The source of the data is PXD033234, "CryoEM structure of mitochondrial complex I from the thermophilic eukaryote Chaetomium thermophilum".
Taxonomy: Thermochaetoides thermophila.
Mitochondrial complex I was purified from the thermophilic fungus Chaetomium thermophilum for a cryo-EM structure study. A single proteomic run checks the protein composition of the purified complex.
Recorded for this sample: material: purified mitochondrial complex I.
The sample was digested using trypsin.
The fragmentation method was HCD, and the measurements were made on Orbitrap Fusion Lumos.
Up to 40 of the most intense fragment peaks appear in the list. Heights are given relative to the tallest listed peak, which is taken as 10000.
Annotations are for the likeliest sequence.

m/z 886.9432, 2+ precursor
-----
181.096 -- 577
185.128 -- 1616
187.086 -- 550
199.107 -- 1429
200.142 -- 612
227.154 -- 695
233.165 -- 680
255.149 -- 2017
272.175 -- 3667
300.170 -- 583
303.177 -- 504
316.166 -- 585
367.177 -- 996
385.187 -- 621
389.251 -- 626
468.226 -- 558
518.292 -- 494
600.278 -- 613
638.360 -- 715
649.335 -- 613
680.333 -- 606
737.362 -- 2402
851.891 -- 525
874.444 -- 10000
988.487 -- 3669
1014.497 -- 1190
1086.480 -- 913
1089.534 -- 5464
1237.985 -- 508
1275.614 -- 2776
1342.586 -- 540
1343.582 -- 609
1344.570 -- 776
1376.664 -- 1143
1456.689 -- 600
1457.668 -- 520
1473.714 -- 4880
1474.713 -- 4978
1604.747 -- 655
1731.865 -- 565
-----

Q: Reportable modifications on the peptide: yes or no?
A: No, none.

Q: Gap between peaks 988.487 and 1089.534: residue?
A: Peak-to-peak difference 101.047; matches threonine (T), residue mass 101.048.

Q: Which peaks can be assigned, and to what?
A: 181.096 = int. PT-H2O, 199.107 = int. PT, 272.175 = a2, 300.170 = b2, 367.177 = int. PTW-H2O, 385.187 = int. PTW, 389.251 = y3, 518.292 = y4, 600.278 = int. PTWTN, 649.335 = y5, 737.362 = y12 2+, 874.444 = y7, 988.487 = y8, 1089.534 = y9, 1275.614 = y10, 1376.664 = y11, 1456.689 = y12-NH3, 1473.714 = y12, 1474.713 = y12 iso1

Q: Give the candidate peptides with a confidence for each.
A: WLPTWTNPQMEITR, near certain